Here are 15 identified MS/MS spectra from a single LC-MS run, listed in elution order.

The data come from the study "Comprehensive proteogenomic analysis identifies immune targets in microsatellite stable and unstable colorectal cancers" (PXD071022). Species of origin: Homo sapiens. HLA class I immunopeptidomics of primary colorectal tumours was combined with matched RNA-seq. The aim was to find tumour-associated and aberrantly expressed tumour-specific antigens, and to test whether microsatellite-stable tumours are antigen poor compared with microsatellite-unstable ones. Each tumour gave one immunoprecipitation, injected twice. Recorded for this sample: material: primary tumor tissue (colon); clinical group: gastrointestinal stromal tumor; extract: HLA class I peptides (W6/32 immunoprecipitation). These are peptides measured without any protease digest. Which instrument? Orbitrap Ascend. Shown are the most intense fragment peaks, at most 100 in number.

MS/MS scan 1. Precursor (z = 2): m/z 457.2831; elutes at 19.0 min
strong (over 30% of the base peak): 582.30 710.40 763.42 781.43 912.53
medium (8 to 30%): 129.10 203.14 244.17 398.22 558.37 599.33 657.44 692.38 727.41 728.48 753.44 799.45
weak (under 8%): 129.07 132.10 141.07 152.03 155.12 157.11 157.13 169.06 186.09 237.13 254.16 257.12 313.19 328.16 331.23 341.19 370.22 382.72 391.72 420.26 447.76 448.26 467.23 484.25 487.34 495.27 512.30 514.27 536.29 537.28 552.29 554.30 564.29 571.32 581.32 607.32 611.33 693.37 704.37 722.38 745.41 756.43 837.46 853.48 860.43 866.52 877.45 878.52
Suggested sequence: GQAVALRAK - probable, 90%
Share of listed intensity explained: 14%; Precursor neutral mass: 912.552 Da
Ion assignments: 487.34 y4 | 558.37 y5 | 657.44 y6 | 728.48 y7 | 186.09 b2 | 257.12 b3 | 129.10 y1-H2O | 420.26 y8-NH3²⁺ | 169.06 b2-NH3
Another precursor seems to contribute: RPSGPSKAL (2+), giving 132.10 y1 | 203.14 y2 | 254.16 b2 | 331.23 y3 | 341.19 b3 | 398.22 b4 | 495.27 b5 | 582.30 b6 | 710.40 b7 | 756.43 y8 | 781.43 b8

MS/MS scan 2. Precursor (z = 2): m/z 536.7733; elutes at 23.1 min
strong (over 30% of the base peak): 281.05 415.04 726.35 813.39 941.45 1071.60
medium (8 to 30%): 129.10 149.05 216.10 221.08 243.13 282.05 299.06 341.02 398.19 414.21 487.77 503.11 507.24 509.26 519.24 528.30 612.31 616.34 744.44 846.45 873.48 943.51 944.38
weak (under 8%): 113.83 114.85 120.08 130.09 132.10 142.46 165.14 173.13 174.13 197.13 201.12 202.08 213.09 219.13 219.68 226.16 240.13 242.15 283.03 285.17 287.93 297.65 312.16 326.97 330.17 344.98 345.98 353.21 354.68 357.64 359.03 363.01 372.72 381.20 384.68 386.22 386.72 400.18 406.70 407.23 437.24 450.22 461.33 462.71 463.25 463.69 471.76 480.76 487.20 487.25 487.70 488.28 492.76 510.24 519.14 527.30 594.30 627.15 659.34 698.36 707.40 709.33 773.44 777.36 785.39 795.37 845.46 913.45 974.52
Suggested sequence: RQEPTNSQI - secure, 99%
Share of listed intensity explained: 30%; Precursor neutral mass: 1071.532 Da
Ion assignments: 132.10 y1 | 659.34 y6 | 285.17 b2 | 414.21 b3 | 612.31 b5 | 726.35 b6 | 813.39 b7 | 941.45 b8 | 242.15 y2-H2O | 243.13 y2-NH3 | 330.17 y3-NH3 | 594.30 b5-H2O | 297.65 b5-H2O²⁺ | 709.33 b6-NH3 | 354.68 b6-H2O²⁺ | 795.37 b7-H2O | 398.19 b7-H2O²⁺ | 462.71 b8-NH3²⁺ | 386.22 a3 | 698.36 a6 | 785.39 a7 | 913.45 a8 | 400.18 internal PTNS

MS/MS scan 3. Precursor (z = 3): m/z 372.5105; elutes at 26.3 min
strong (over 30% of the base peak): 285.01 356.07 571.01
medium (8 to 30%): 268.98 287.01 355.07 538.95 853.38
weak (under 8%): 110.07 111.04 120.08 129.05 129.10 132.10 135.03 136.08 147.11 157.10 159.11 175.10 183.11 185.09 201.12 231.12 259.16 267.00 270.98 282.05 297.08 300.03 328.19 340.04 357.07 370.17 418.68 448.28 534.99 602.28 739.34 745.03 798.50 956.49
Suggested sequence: KQSEEHNML - probable, 90%
Share of listed intensity explained: 6%; Precursor neutral mass: 1114.510 Da
Ion assignments: 132.10 y1 | 602.28 b5 | 739.34 b6 | 370.17 b6²⁺ | 853.38 b7 | 120.08 b2-H2O²⁺ | 418.68 b7-NH3²⁺ | 110.07 imm. H

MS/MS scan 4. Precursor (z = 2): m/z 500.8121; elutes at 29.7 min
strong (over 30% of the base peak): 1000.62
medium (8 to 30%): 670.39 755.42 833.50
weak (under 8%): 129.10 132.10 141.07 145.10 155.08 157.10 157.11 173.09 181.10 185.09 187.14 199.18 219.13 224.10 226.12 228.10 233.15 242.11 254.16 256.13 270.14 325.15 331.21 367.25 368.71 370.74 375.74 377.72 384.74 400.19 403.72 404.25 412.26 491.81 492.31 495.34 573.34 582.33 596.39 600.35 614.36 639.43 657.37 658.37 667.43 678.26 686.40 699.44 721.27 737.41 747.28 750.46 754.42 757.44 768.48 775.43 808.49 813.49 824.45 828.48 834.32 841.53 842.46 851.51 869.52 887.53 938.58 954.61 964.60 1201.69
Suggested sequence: RPIKTATTL - secure, 99%
Share of listed intensity explained: 47%; Precursor neutral mass: 999.610 Da
Ion assignments: 132.10 y1 | 233.15 y2 | 254.16 b2 | 367.25 b3 | 495.34 b4 | 596.39 b5 | 667.43 b6 | 768.48 b7 | 384.74 b7²⁺ | 869.52 b8 | 750.46 b7-H2O | 375.74 b7-H2O²⁺ | 851.51 b8-H2O | 639.43 a6 | 841.53 a8 | 491.81 p-H2O²⁺ | 1000.62 p

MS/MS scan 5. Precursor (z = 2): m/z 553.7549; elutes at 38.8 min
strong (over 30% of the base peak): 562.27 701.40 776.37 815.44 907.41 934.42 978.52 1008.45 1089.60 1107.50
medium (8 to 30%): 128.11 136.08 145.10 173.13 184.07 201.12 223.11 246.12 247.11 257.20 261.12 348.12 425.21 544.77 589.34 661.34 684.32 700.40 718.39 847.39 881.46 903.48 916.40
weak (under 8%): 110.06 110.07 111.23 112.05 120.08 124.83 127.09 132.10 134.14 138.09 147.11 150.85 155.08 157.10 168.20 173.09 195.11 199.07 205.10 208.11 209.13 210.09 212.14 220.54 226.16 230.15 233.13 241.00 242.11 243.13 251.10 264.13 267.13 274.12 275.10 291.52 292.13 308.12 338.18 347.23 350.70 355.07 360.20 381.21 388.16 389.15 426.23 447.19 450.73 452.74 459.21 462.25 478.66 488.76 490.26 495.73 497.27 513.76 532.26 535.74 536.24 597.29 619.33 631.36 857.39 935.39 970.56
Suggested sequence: ATSYSSEFSK - secure, 99%
Share of listed intensity explained: 15%; Precursor neutral mass: 1105.495 Da
Ion assignments: 147.11 y1 | 381.21 y3 | 597.29 y5 | 684.32 y6 | 847.39 y7 | 934.42 y8 | 173.09 b2 | 916.40 y8-H2O | 155.08 b2-H2O | 242.11 b3-H2O | 145.10 a2 | 120.08 imm. F | 136.08 imm. Y
Another precursor seems to contribute: VTMDVHSRY (2+), giving 201.12 b2 | 338.18 y2 | 425.21 y3 | 447.19 b4 | 562.27 y4 | 661.34 y5 | 776.37 y6 | 907.41 y7 | 1008.45 y8

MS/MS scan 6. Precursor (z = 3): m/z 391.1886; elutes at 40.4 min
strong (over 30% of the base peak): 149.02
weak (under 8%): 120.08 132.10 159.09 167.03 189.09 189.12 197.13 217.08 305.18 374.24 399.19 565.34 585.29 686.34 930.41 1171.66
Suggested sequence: QLDETSHRW - probable, 90%
Share of listed intensity explained: 5%; Precursor neutral mass: 1170.544 Da
Ion assignments: 585.29 y4 | 686.34 y5 | 930.41 y7 | 399.19 y6-H2O²⁺ | 159.09 imm. W

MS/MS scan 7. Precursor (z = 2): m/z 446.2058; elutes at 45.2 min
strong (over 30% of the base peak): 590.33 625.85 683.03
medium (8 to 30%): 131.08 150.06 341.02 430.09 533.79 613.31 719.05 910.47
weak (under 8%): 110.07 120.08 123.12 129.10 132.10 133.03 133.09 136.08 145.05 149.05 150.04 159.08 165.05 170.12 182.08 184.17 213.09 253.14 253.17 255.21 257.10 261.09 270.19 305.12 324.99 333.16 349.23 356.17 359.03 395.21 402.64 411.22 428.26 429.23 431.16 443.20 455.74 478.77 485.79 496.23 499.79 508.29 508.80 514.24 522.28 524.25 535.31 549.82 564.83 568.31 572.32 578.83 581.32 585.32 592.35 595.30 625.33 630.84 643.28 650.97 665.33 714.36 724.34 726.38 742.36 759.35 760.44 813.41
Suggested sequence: FAHSAVEM - probable, 90%
Share of listed intensity explained: 13%; Precursor neutral mass: 890.397 Da
Ion assignments: 150.06 y1 | 356.17 b3 | 443.20 b4 | 514.24 b5 | 613.31 b6 | 742.36 b7 | 261.09 y2-H2O | 496.23 b5-H2O | 595.30 b6-H2O | 724.34 b7-H2O | 585.32 a6 | 714.36 a7 | 110.07 imm. H | 120.08 imm. F
Another precursor seems to contribute: SALRPSTSRSLY (3+), giving 159.08 b2 | 182.08 y1 | 428.26 b4 | 625.33 y5 | 726.38 y6 | 813.41 y7 | 910.47 y8

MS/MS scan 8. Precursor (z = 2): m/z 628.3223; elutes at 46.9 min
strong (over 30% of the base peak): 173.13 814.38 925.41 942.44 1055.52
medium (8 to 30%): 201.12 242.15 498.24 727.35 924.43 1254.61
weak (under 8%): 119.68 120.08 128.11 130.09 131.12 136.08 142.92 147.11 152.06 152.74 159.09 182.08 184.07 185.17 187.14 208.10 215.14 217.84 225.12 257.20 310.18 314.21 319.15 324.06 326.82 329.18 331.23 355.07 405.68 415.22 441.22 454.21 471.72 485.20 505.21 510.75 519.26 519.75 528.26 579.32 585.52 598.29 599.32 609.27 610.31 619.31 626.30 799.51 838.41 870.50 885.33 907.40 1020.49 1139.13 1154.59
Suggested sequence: TVIQSTQGMYK - secure, 99%
Share of listed intensity explained: 83%; Precursor neutral mass: 1254.630 Da
Ion assignments: 147.11 y1 | 310.18 y2 | 441.22 y3 | 498.24 y4 | 626.30 y5 | 727.35 y6 | 814.38 y7 | 942.44 y8 | 471.72 y8²⁺ | 1055.52 y9 | 528.26 y9²⁺ | 1154.59 y10 | 201.12 b2 | 314.21 b3 | 130.09 y1-NH3 | 609.27 y5-NH3 | 924.43 y8-H2O | 925.41 y8-NH3 | 519.26 y9-H2O²⁺ | 519.75 y9-NH3²⁺ | 173.13 a2 | 242.15 internal IQ | 329.18 internal IQS | 136.08 imm. Y

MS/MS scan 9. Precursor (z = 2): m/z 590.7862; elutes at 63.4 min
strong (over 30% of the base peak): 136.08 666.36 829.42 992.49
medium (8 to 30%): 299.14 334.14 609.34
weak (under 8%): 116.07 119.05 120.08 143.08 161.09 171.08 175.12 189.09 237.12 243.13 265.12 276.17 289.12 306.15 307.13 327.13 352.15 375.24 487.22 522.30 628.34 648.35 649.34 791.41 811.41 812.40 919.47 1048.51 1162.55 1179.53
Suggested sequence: STYYGSFVTR - secure, 99%
Share of listed intensity explained: 92%; Precursor neutral mass: 1179.558 Da
Ion assignments: 175.12 y1 | 276.17 y2 | 375.24 y3 | 522.30 y4 | 609.34 y5 | 666.36 y6 | 829.42 y7 | 992.49 y8 | 189.09 b2 | 352.15 b3 | 648.35 y6-H2O | 649.34 y6-NH3 | 811.41 y7-H2O | 812.40 y7-NH3 | 171.08 b2-H2O | 334.14 b3-H2O | 161.09 a2 | 237.12 internal TY-CO | 265.12 internal TY | 299.14 internal YY-CO | 327.13 internal YY | 120.08 imm. F | 136.08 imm. Y

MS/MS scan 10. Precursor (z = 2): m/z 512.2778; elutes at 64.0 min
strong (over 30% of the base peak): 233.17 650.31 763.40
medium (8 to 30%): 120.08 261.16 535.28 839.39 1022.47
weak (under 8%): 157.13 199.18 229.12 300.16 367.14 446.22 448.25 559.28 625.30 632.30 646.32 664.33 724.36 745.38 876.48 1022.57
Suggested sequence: FIIDSSRSV - secure, 99%
Share of listed intensity explained: 84%; Precursor neutral mass: 1022.541 Da
Ion assignments: 448.25 y4 | 535.28 y5 | 650.31 y6 | 763.40 y7 | 876.48 y8 | 261.16 b2 | 632.30 y6-H2O | 745.38 y7-H2O | 233.17 a2 | 229.12 internal ID | 120.08 imm. F

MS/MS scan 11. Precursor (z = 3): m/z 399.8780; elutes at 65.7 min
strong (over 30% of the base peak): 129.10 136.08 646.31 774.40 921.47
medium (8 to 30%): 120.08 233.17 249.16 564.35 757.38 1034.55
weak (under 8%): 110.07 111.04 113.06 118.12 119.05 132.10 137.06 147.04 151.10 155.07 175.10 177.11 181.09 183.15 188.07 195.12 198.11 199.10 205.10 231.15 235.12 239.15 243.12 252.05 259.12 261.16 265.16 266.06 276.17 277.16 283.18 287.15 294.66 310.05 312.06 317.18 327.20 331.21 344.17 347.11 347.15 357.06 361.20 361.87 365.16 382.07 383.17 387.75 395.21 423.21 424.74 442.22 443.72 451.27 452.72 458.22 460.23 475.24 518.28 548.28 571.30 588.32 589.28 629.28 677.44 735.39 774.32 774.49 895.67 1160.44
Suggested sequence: YLFKGNNRW - secure, 99%
Share of listed intensity explained: 68%; Precursor neutral mass: 1196.612 Da
Ion assignments: 205.10 y1 | 361.20 y2 | 475.24 y3 | 589.28 y4 | 646.31 y5 | 774.40 y6 | 921.47 y7 | 1034.55 y8 | 277.16 b2 | 344.17 y2-NH3 | 458.22 y3-NH3 | 629.28 y5-NH3 | 757.38 y6-NH3 | 452.72 y7-NH3²⁺ | 249.16 a2 | 233.17 internal LF-CO | 261.16 internal LF | 276.17 internal FK | 442.22 internal GNNR | 120.08 imm. F | 136.08 imm. Y

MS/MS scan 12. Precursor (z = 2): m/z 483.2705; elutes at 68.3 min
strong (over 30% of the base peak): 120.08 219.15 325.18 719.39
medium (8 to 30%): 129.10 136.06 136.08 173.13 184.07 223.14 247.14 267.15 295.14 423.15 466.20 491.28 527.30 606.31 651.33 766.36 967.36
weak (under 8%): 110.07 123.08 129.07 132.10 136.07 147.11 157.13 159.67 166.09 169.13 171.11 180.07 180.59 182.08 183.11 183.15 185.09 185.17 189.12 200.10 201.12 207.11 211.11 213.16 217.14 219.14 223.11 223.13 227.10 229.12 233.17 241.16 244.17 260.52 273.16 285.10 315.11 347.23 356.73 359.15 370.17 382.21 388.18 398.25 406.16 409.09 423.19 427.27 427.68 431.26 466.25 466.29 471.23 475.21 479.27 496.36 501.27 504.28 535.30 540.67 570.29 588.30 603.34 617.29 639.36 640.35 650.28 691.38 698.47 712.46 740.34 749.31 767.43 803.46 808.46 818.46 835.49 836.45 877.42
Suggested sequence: FVIDGSKSL - secure, 99%
Share of listed intensity explained: 33%; Precursor neutral mass: 964.526 Da
Ion assignments: 132.10 y1 | 219.14 y2 | 347.23 y3 | 491.28 y5 | 606.31 y6 | 719.39 y7 | 818.46 y8 | 247.14 b2 | 201.12 y2-H2O | 588.30 y6-H2O | 295.14 y6-NH3²⁺ | 219.15 a2 | 273.16 internal GSK | 388.18 internal DGSK | 120.08 imm. F

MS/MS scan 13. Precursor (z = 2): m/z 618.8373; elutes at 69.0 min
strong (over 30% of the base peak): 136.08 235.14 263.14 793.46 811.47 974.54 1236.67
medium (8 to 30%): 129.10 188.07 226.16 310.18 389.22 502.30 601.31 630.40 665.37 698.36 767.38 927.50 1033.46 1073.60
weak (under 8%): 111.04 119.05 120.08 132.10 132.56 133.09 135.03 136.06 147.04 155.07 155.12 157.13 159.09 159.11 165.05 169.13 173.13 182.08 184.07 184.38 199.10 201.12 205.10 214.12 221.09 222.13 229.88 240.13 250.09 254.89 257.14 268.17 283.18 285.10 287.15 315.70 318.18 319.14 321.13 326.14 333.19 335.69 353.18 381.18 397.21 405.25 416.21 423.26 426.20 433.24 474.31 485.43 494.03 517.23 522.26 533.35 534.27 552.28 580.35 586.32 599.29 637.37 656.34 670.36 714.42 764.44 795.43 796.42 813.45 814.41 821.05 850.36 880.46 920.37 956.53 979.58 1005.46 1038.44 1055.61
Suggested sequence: YVYPKYLKY - secure, 99%
Share of listed intensity explained: 63%; Precursor neutral mass: 1235.660 Da
Ion assignments: 182.08 y1 | 310.18 y2 | 423.26 y3 | 586.32 y4 | 714.42 y5 | 811.47 y6 | 974.54 y7 | 1073.60 y8 | 263.14 b2 | 426.20 b3 | 814.41 b6 | 927.50 b7 | 405.25 y3-H2O | 235.14 a2 | 1236.67 p | 226.16 internal PK | 389.22 internal YPK | 502.30 internal PKYL | 533.35 internal KYLK | 552.28 internal YPKY | 630.40 internal PKYLK | 136.08 imm. Y

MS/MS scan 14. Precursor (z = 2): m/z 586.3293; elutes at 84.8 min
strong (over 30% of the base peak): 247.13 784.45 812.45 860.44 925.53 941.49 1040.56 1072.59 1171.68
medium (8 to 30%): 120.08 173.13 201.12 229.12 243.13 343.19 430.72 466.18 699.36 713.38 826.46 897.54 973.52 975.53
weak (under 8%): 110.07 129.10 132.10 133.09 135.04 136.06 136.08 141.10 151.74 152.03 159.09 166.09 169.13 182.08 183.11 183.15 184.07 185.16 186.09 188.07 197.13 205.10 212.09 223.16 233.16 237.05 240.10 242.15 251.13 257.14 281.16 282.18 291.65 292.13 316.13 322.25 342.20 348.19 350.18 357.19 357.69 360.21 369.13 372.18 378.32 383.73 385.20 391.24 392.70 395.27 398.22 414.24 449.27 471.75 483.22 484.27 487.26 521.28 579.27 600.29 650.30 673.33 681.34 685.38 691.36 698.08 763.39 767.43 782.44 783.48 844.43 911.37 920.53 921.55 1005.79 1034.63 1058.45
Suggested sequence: VPMRQSIIDL - secure, 99%
Share of listed intensity explained: 52%; Precursor neutral mass: 1170.644 Da
Ion assignments: 132.10 y1 | 247.13 y2 | 360.21 y3 | 975.53 y8 | 1072.59 y9 | 197.13 b2 | 484.27 b4 | 699.36 b6 | 350.18 b6²⁺ | 812.45 b7 | 925.53 b8 | 1040.56 b9 | 229.12 y2-H2O | 342.20 y3-H2O | 414.24 y7-NH3²⁺ | 169.13 a2 | 784.45 a7 | 897.54 a8 | 173.13 internal SI-CO | 183.11 internal SI-H2O | 201.12 internal SI | 385.20 internal PMR | 713.38 internal PMRQSI

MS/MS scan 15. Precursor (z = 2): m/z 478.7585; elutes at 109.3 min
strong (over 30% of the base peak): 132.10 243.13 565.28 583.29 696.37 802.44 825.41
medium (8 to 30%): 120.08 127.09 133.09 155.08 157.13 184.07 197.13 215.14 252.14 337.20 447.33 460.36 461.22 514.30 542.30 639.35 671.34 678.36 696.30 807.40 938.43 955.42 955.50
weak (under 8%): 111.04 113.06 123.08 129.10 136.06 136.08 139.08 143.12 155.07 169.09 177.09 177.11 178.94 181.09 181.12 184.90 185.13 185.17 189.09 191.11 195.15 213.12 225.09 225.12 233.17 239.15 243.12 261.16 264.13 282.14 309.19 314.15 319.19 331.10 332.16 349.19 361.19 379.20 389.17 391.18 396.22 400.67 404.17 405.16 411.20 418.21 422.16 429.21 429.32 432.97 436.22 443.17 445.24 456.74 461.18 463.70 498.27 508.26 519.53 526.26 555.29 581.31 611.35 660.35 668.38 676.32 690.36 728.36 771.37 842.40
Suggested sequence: GPPPSFLEL - secure, 99%
Share of listed intensity explained: 55%; Precursor neutral mass: 955.502 Da
Ion assignments: 132.10 y1 | 802.44 y7 | 155.08 b2 | 252.14 b3 | 349.19 b4 | 436.22 b5 | 583.29 b6 | 696.37 b7 | 825.41 b8 | 243.13 y2-H2O | 418.21 b5-H2O | 565.28 b6-H2O | 678.36 b7-H2O | 807.40 b8-H2O | 127.09 a2 | 555.29 a6 | 668.38 a7 | 233.17 internal FL-CO | 261.16 internal FL | 264.13 internal PPS-H2O | 282.14 internal PPS | 314.15 internal PSF-H2O | 332.16 internal PSF | 379.20 internal PPPS | 429.21 internal PPSF | 445.24 internal PSFL | 526.26 internal PPPSF | 542.30 internal PPSFL | 639.35 internal PPPSFL | 671.34 internal PPSFLE | 120.08 imm. F